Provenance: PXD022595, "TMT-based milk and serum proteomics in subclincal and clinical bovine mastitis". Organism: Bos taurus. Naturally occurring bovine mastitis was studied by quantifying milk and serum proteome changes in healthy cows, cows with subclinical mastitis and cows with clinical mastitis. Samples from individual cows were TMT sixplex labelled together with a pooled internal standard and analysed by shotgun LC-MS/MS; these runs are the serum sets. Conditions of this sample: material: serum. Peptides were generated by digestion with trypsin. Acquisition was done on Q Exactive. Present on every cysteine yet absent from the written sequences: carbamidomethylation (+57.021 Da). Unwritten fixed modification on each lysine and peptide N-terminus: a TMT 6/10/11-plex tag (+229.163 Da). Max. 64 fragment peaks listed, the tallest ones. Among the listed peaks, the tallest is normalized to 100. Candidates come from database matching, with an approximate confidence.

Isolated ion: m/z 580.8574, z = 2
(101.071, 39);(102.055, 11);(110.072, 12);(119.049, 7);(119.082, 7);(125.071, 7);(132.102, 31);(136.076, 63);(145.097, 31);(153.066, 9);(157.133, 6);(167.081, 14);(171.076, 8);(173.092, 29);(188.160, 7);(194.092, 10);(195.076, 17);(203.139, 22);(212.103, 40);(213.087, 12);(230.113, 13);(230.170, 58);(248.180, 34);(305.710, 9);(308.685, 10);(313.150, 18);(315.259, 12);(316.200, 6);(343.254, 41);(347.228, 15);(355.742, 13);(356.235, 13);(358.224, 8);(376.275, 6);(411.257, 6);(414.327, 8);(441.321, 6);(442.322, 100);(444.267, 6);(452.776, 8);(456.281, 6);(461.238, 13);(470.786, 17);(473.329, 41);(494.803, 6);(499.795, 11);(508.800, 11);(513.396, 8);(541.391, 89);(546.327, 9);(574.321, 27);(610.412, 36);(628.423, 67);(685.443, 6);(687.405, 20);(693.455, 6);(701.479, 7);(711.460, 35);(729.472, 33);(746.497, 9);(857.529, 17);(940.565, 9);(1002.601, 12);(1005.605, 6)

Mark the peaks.
132.10  y1
203.14  y2
343.25  b1
442.32  b2
541.39  b3
628.42  b4
729.47  b5
857.53  b6
610.41  b4-H2O
711.46  b5-H2O
940.57  b7-H2O
315.26  a1
414.33  a2
513.40  a3
701.48  a5
101.07  Q immonium
230.17  cleaved tag

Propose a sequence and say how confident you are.
LVVSTQTAL
Confidence: near certain
Runners-up: none found

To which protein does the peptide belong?
Albumin (ALB, P02769), residues 598 to 606.

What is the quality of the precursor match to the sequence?
m/z calculated: 580.8580. Resulting error: -1.1 ppm.